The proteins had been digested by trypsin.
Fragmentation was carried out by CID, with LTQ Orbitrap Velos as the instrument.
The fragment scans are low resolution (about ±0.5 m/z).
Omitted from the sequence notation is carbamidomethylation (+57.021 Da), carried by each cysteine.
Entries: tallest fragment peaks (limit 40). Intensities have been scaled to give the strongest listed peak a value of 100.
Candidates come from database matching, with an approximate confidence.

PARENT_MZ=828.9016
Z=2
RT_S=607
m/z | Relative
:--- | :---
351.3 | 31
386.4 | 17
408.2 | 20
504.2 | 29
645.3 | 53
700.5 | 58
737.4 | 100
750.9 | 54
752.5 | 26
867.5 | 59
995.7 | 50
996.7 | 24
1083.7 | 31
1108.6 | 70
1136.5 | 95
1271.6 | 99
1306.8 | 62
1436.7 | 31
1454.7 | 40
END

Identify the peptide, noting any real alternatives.
AWQYLEDETLGFGK (0.99)

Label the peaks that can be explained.
  351.3 y3
  386.4 b3
  408.2 y4
  504.2 y5-NH3
  645.3 b5-NH3
  700.5 y12++
  995.7 y9
  996.7 y9 isotope
  1108.6 y10
  1136.5 b9
  1271.6 y11
  1306.8 b11
  1436.7 b12-NH3

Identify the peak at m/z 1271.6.
m/z 1271.6 is assigned as y11, that is, the last 11 residues (YLEDETLGFGK), charge 1+.

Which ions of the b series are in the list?
b3, b9 and b11.

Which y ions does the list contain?
y3, y4, y9, y10, y11 and y12.